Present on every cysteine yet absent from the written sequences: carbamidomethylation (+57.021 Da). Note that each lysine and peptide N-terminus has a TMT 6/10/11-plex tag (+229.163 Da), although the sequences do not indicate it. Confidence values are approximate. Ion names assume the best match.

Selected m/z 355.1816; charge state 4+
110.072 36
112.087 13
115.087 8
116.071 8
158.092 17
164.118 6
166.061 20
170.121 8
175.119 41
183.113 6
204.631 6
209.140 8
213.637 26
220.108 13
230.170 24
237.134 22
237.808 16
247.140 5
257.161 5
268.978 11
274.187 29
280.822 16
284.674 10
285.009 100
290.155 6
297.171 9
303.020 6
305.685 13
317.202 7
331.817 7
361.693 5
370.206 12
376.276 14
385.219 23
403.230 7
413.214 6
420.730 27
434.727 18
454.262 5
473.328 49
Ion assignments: y1 +R = 175.119; y2 +V = 274.187; y3 +E = 403.230; b1 +S = 317.202; b2 +H = 454.262; b3 2+ +R = 305.685; b4 2+ +E = 370.206; b4 3+ = 247.140; b5 2+ +E = 434.727; b5 3+ = 290.155; y1-NH3 = 158.092; y2-NH3 = 257.161; y3-H2O = 385.219; b3-NH3 2+ = 297.171; b4-NH3 2+ = 361.693; imm H = 110.072; imm R-NH3 = 112.087; cleaved tag = 230.170
Possible identities:
- SHREEM(ox)EVR	secure, 99%
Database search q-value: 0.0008
Protein's organism: Homo sapiens

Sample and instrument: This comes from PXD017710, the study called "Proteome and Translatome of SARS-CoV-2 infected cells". The sample analysed here came from Homo sapiens. Sample details: run type: fraction series; material: cells; fraction: 1. Digestion was done with trypsin. The instrument in this experiment was Q Exactive HF; ions were fragmented by HCD.